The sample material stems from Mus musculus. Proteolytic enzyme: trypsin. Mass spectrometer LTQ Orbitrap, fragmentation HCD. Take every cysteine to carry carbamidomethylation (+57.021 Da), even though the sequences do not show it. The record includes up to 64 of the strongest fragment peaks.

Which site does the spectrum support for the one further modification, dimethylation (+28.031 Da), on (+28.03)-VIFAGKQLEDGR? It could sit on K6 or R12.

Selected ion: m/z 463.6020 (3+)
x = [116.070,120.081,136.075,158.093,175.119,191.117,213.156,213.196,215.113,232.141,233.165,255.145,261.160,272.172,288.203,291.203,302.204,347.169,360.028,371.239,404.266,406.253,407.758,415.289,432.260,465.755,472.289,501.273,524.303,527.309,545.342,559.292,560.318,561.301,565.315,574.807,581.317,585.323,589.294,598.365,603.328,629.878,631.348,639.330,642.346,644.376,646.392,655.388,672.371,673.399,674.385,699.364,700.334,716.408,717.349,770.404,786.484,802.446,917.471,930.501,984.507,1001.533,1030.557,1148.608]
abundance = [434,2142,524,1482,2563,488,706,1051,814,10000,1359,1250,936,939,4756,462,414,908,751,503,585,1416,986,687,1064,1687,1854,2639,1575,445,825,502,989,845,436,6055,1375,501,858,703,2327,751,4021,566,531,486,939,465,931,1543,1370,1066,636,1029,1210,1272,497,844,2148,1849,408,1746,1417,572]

Site assignment: K6 ((+28.03)-VIFAGK(+28.03)QLEDGR). There is a fit between y_1 at 175.119, y_2 at 232.141 and y_6 at 717.349 and K6, and none between y_1 at 175.119, y_2 at 232.141 and y_6 at 717.349 and R12.

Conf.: probable
Fragment ions:
120.081 immonium F
158.093 y_1-NH3
175.119 y_1
213.196 a_2
215.113 y_2-NH3
232.141 y_2
233.165 int. IF-CO
261.160 int. IF
347.169 y_3
432.260 int. FAGK(+28.03)
465.755 y_8^2
501.273 y_9^2
574.807 y_10^2
589.294 y_5
631.348 y_11^2
717.349 y_6
930.501 y_8
984.507 y_9-NH3
1001.533 y_9
1148.608 y_10